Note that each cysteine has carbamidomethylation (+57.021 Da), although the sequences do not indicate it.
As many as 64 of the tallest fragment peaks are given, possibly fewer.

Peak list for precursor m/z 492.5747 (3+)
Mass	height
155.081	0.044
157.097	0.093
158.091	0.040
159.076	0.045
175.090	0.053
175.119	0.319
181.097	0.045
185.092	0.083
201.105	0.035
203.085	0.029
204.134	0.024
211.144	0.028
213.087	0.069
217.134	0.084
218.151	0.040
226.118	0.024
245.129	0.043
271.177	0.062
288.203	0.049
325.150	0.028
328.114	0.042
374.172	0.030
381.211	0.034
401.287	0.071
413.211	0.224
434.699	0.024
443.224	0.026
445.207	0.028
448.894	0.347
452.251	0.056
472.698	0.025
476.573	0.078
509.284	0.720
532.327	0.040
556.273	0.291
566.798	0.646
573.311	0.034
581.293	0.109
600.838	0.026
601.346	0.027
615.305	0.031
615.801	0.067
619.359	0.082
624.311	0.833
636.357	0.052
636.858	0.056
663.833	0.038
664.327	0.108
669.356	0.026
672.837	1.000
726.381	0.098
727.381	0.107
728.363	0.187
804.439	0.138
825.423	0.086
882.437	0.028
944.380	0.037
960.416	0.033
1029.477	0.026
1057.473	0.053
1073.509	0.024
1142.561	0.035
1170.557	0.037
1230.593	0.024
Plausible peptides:
- MPDDGRGQSMLIR | 0.99
PTMs: none
Calculated mass: 1474.7021 Da
Mass error: +0.1 ppm
Explained intensity: 67%
Bond coverage: 10 of 12
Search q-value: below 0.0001
Protein match: Cell shape-determining protein MreB (mreB, Q5LWC2)
Residues: 226-238
Species: Ruegeria pomeroyi
Measured neutral mass: 1474.702 Da
Fragment assignments:
m/z 158.091: y1-NH3
m/z 175.119: y1
m/z 185.092: internal PD-CO
m/z 201.105: a2
m/z 213.087: internal PD
m/z 271.177: y2-NH3
m/z 288.203: y2
m/z 328.114: internal PDD
m/z 401.287: y3
m/z 448.894: y12^3
m/z 472.698: b9^2
m/z 509.284: y9^2
m/z 532.327: y4
m/z 566.798: y10^2
m/z 601.346: y5-H2O
m/z 615.305: y11-H2O^2
m/z 615.801: y11-NH3^2
m/z 619.359: y5
m/z 624.311: y11^2
m/z 663.833: y12-H2O^2
m/z 664.327: y12-NH3^2
m/z 672.837: y12^2
m/z 804.439: y7
m/z 944.380: b9
m/z 1230.593: y11-NH3

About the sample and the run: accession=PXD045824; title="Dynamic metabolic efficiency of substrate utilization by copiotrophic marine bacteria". The study's record names Alteromonas macleodii and Ruegeria pomeroyi DSS-3. The sample: strain: DSS-3; material: cells; medium: glucose + acetate. The digestion used trypsin. The instrument in this experiment was Orbitrap Fusion.